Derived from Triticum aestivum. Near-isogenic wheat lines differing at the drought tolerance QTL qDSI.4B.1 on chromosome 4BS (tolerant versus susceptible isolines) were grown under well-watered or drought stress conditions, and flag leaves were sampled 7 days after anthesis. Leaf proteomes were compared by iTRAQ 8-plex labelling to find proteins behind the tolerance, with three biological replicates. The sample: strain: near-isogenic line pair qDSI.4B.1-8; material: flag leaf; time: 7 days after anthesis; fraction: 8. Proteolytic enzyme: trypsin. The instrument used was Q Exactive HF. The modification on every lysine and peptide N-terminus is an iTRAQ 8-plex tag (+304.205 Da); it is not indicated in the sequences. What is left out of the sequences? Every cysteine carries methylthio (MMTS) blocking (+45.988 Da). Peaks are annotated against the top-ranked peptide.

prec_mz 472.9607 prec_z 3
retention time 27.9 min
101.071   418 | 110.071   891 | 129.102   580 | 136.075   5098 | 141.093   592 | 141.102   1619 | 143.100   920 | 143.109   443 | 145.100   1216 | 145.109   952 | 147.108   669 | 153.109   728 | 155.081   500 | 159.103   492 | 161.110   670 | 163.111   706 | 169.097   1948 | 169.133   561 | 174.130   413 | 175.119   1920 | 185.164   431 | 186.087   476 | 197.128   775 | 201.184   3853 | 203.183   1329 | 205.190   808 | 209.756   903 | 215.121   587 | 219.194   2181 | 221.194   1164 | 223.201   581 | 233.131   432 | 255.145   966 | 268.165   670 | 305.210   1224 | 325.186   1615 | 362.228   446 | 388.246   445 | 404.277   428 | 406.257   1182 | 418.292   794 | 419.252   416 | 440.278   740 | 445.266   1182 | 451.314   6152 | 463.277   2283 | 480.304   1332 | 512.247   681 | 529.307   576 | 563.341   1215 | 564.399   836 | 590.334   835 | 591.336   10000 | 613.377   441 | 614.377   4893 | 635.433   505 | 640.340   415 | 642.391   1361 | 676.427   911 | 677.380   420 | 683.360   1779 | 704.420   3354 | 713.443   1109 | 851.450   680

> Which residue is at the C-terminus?
Lysine, K.

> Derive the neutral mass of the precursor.
1415.860 Da [(m/z − 1.00728) × 3].

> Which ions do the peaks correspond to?
451.314 is y1+ | 614.377 is y2+ | 713.443 is y3+ | 406.257 is b1+ | 463.277 is b2+ | 591.336 is b3+ | 704.420 is b4+ | 445.266 is b2-H2O+ | 563.341 is a3+ | 676.427 is a4+ | 186.087 is internal-GQ | 101.071 is imm(Q) | 136.075 is imm(Y) | 305.210 is intact tag

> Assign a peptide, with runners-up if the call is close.
TGQIVYK
Estimated probability: 99%

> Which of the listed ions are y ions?
y1, y2 and y3.

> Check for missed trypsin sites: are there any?
No missed cleavages.